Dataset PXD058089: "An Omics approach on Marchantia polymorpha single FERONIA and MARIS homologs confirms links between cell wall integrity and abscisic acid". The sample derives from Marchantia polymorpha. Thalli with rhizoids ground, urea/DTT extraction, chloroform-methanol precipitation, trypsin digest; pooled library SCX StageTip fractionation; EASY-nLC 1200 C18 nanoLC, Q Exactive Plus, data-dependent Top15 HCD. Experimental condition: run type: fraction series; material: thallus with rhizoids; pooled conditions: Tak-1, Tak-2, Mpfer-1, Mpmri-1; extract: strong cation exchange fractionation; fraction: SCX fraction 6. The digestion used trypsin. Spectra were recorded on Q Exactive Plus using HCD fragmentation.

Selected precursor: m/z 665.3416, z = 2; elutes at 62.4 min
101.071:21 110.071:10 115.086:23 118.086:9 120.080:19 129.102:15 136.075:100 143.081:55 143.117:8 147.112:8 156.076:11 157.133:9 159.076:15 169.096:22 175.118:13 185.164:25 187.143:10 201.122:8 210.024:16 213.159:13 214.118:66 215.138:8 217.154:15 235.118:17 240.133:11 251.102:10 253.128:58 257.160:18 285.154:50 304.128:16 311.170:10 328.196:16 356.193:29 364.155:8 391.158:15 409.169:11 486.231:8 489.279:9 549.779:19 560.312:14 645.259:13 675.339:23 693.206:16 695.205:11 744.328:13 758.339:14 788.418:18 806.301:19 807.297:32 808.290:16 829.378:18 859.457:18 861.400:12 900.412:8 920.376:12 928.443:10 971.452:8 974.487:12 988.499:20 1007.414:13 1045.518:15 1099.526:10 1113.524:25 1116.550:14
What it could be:
- AAAAAISEHYQVV (confident, 99%)
Modifications: none | Calculated monoisotopic mass: 1328.6725 Da | Precursor error: -2.9 ppm | Matched intensity: 44% | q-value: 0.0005 | Precursor neutral mass: 1328.669 Da | Residues whose order the peaks leave open: S7-Q11
Ions assigned:
| m/z | ion |
|---|---|
| 136.075 | imm Y |
| 214.118 | b3+ |
| 143.081 | b2+ |
| 285.154 | b4+ |
| 356.193 | b5+ |
| 1113.524 | b11+ |
| 115.086 | a2+ |
| 101.071 | imm Q |
| 549.779 | y10-H2O++ |
| 257.160 | a4+ |
| 328.196 | a5+ |
| 217.154 | y2+ |
| 1045.518 | y9+ |
| 1116.550 | y10+ |
| 861.400 | y7+ |
| 974.487 | y8+ |
| 1099.526 | y10-NH3+ |
| 110.071 | imm H |
| 118.086 | y1+ |
Another precursor seems to contribute: IVQEALDAASVGR (2+), giving y1+ 175.118, b2+ 213.159, y5+ 489.279, y6+ 560.312, y7+ 675.339, y8+ 788.418, y9+ 859.457, y10+ 988.499